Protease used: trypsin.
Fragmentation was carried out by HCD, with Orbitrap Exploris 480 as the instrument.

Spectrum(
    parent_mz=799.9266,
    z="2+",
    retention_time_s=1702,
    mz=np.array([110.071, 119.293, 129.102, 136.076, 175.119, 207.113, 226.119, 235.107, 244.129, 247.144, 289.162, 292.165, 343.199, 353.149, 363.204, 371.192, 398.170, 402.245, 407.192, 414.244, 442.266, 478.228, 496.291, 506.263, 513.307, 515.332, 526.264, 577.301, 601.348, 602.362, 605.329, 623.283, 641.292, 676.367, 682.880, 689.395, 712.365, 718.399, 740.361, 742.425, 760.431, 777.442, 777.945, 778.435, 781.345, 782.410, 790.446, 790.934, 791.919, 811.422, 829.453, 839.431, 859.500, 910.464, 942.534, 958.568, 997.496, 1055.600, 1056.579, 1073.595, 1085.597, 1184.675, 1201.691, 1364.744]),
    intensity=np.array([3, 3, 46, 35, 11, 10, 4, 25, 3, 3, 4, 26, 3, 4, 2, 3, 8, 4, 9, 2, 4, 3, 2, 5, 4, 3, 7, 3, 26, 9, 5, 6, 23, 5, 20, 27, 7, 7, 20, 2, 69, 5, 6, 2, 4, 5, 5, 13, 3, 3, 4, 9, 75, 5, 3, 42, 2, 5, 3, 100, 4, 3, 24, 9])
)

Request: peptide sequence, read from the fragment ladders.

Precursor neutral mass is 1597.839 Da (m/z 799.9266, charge state 2+).

Starting from water plus a proton (19.018), the y series reads from the C-terminus:
y1 175.119: +156.101 = R
y2 289.162: +114.043 = N
y3 402.245: +113.083 = L/I
y4 515.332: +113.087 = L/I
y5 602.362: +87.030 = S
y6 689.395: +87.033 = S
y7 760.431: +71.036 = A
y8 859.500: +99.069 = V
y9 958.568: +99.068 = V
y10 1073.595: +115.027 = D
y11 1201.691: +128.096 = K
y12 1364.744: +163.053 = Y
How far from the last y ion to MH+? 234.10 = possibly A + Y, or F + S, or H + P (order not shown)

b ions read from the N-terminal end; the starting point is a proton (1.007):
b2 235.107: +234.100 = possibly A + Y, or F + S, or H + P (order not shown)
b3 398.170: +163.063 = Y
b4 526.264: +128.094 = K
b5 641.292: +115.028 = D
b6 740.361: +99.069 = V
b7 839.431: +99.070 = V
b8 910.464: +71.033 = A
b9 997.496: +87.032 = S

Combined: [gap 234.100]YKDVVASSLLNR. These steps give only the mass of each gap. Read L as L or I.

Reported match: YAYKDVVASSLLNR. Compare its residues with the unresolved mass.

YA accounts for the 234.100 gap (calc. 234.100).
Whole peptide: calculated 1597.846 Da, measured 1597.839.

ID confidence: 90%
What each peak is: y10 at 1073.595 | y8 at 859.500 | y7 at 760.431 | y9 at 958.568 | imm Y at 136.076 | y6 at 689.395 | y11^2 at 601.348 | internal-YK at 292.165 | b2 at 235.107 | y11 at 1201.691 | b5 at 641.292 | y12^2 at 682.880 | b6 at 740.361 | y1 at 175.119 | a2 at 207.113 | y12 at 1364.744 | y5 at 602.362 | b7 at 839.431 | internal-YKD at 407.192 | b3 at 398.170 | y13^2 at 718.399 | b4 at 526.264 | a6 at 712.365 | b5-H2O at 623.283 | b8 at 910.464 | internal-YKDV at 506.263 | internal-KDVV at 442.266 | y2 at 289.162 | y3 at 402.245 | y4 at 515.332 | internal-AYKD at 478.228 | internal-KD at 244.129 | internal-KDV at 343.199 | y7-H2O at 742.425 | internal-AYK at 363.204 | b9 at 997.496